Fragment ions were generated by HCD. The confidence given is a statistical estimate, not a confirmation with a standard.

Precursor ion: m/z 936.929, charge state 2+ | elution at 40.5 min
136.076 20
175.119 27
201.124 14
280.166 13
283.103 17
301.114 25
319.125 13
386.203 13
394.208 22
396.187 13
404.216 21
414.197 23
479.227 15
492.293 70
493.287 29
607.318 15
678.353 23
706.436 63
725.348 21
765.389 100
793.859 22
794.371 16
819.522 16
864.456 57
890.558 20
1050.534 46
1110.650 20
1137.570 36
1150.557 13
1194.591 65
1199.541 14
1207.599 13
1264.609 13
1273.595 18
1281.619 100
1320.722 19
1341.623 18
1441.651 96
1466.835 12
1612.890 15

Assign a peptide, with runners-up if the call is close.
SGSSLC[+57.0215]SGSWVSADGFLR [99%]

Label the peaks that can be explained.
ion	m/z
y7	765.389
y12	1281.619
y13	1441.651
y4	492.293
y11	1194.591
y8	864.456
y9	1050.534
y10	1137.570
y1	175.119
b4-18	301.114
b5-18	414.197
y6	678.353
y5	607.318
internal SL	201.124
b4	319.125

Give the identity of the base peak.
The annotation at m/z 765.389 is y7, which stands for the last 7 residues (SADGFLR), charge 1+.

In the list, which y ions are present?
y1, y4, y5, y6, y7, y8, y9, y10, y11, y12 and y13.

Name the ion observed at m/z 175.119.
m/z 175.119 = y1; the last residue (R), charge 1+.

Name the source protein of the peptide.
Pre-mRNA-processing factor 40 homolog A (PRPF40A, O75400), residues 34 to 51.